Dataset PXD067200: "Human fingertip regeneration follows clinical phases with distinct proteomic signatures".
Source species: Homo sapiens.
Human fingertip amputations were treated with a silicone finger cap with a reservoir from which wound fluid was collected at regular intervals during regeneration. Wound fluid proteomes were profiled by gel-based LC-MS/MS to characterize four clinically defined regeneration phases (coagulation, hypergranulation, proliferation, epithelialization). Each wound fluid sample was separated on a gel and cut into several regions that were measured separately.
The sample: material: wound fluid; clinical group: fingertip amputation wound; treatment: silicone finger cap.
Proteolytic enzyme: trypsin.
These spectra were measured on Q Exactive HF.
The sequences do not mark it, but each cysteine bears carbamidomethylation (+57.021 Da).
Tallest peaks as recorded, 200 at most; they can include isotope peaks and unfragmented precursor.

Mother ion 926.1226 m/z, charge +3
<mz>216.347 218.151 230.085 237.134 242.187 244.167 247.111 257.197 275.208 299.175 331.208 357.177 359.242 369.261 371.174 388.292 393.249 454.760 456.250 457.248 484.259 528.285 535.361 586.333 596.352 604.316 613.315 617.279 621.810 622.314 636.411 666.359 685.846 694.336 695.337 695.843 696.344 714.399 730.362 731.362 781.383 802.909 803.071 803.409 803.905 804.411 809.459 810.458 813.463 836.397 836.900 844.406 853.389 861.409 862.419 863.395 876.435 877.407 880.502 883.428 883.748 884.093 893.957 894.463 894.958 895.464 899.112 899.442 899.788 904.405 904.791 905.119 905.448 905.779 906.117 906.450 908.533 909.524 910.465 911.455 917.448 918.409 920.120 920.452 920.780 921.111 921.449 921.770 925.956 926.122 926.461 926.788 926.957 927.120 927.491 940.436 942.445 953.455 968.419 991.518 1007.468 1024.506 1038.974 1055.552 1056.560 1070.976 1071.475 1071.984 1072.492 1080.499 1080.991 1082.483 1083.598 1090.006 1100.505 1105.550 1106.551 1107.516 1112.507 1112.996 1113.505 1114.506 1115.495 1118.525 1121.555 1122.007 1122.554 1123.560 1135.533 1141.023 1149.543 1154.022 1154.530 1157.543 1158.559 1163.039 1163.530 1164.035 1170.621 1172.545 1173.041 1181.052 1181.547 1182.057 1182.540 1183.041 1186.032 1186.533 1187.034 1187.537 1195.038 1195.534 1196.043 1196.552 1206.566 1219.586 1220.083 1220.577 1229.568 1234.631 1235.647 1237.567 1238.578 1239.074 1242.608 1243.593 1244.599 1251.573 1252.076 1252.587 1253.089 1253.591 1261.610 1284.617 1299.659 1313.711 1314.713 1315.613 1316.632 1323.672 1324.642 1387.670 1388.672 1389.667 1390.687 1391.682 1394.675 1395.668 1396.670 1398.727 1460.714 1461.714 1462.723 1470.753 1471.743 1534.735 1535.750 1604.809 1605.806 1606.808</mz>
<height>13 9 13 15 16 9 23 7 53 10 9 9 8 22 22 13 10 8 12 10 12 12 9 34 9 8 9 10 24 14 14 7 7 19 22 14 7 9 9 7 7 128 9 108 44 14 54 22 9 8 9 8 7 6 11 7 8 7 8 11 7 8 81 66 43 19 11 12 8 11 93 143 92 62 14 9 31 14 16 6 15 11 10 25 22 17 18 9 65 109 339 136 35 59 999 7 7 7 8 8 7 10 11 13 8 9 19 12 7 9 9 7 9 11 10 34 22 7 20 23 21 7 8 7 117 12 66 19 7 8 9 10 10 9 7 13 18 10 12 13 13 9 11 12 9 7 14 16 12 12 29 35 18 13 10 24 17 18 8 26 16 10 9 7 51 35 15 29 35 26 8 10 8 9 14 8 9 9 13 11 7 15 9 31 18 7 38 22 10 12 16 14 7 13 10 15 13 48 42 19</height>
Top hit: LVRPEVDVM(ox)CTAFHD(-h2o)NEETFLKK
Match confidence: 75%
Other candidates: LVRPEVDVM(ox)CTAFHDNE(-h2o)ETFLKK [5%]; LVRPEVDVM(ox)CTAFHDNEE(-h2o)TFLKK [5%]
The site of the modification is ambiguous.
Taxon: Homo sapiens
Precursor neutral mass: 2775.346 Da
Peak annotations, taking the likeliest candidate: y2-H2O at 257.197; y2 at 275.208; b3 at 369.261; y3 at 388.292; b8^2+ at 454.760; b9^2+ at 528.285; y4 at 535.361; y10^2+ at 621.810; y10^2+ isotope at 622.314; y5 at 636.411; b12^2+ at 694.336; y11^2+ at 695.337; y11^2+ isotope at 695.843; y11^2+ 2nd isotope at 696.344; y13^2+ at 781.383; b7 at 809.459; b7 isotope at 810.458; b14^2+ at 836.397; b14^2+ isotope at 836.900; y14^2+ at 861.409; prec-CH4SO^3+ at 904.791; prec-CH4SO^3+ isotope at 905.119; prec-CH4SO^3+ 2nd isotope at 905.448; prec-CH4SO^3+ 3rd isotope at 905.779; b8 at 908.533; prec-H2O^3+ at 920.120; prec-NH3^3+ at 920.452; prec-NH3^3+ isotope at 920.780; prec-NH3^3+ 2nd isotope at 921.111; prec-NH3^3+ 3rd isotope at 921.449; prec^3+ at 926.122; prec^3+ isotope at 926.461; prec^3+ 2nd isotope at 926.788; prec^3+ 3rd isotope at 927.120; y8-NH3 at 991.518; b9 at 1055.552; b9 isotope at 1056.560; b18^2+ at 1070.976; b18^2+ isotope at 1071.475; b18^2+ 2nd isotope at 1071.984; b18^2+ 3rd isotope at 1072.492; y18-H2O^2+ at 1082.483; y9 at 1105.550; y9 isotope at 1106.551; b19-H2O^2+ at 1112.507; b20-H2O^2+ at 1186.032; b20-H2O^2+ isotope at 1186.533; b20-H2O^2+ 2nd isotope at 1187.034; b20-H2O^2+ 3rd isotope at 1187.537; b20^2+ at 1195.038; b20^2+ isotope at 1195.534; b20^2+ 2nd isotope at 1196.043; b20^2+ 3rd isotope at 1196.552; y10 at 1242.608; b21^2+ at 1251.573; b21^2+ isotope at 1252.076; b21^2+ 2nd isotope at 1252.587; b21^2+ 3rd isotope at 1253.089; b22^2+ at 1315.613; b11 at 1316.632; b12-CH4SO at 1323.672; b12 at 1387.670; prec^2+ at 1388.672; y11 at 1389.667; y12 at 1460.714; y12 isotope at 1461.714; y12 2nd isotope at 1462.723; b13 at 1534.735; b13 isotope at 1535.750